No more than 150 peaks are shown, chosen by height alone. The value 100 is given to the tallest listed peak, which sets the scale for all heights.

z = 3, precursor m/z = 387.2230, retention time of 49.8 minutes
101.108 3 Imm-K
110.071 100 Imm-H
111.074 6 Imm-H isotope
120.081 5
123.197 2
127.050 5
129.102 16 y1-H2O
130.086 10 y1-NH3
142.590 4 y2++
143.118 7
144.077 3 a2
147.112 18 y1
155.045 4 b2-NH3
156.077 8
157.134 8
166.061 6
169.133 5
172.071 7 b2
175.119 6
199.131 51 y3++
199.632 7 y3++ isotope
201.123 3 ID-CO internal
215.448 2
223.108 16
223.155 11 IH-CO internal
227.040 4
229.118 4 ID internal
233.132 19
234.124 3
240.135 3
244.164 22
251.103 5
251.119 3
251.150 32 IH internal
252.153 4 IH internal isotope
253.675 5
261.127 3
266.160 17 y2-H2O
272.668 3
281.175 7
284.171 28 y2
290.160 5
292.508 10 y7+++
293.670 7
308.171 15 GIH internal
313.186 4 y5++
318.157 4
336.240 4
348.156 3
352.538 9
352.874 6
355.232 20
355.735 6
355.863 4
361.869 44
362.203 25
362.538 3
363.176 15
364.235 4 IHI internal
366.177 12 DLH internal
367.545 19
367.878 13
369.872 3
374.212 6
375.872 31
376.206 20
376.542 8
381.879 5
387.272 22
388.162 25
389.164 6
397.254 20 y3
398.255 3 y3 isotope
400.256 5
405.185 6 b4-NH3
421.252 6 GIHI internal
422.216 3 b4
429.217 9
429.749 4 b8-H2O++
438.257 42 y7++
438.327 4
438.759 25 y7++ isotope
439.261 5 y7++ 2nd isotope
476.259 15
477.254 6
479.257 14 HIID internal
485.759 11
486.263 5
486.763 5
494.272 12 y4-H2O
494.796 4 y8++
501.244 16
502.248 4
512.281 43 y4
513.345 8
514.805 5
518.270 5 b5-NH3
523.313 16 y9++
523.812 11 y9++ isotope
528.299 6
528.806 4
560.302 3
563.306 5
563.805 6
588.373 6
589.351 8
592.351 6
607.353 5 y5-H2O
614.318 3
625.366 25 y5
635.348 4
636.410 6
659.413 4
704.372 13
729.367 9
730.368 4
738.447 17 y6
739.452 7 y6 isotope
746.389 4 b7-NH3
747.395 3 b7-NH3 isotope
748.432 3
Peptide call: NGIHIIDLHK
Estimated probability: 99%
Chemical formula: C52H86N16O14
Calculated mass: 1158.6509 Da
Mass error: -3.2 ppm
Bond coverage: 9 of 9
Observed mass: 1158.647 Da
Order taken from the database: none

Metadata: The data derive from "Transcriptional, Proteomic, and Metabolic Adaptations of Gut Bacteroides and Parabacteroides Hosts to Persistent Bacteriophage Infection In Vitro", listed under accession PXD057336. The protease used was trypsin. The spectra come from Orbitrap Exploris 480, and fragmentation was by HCD.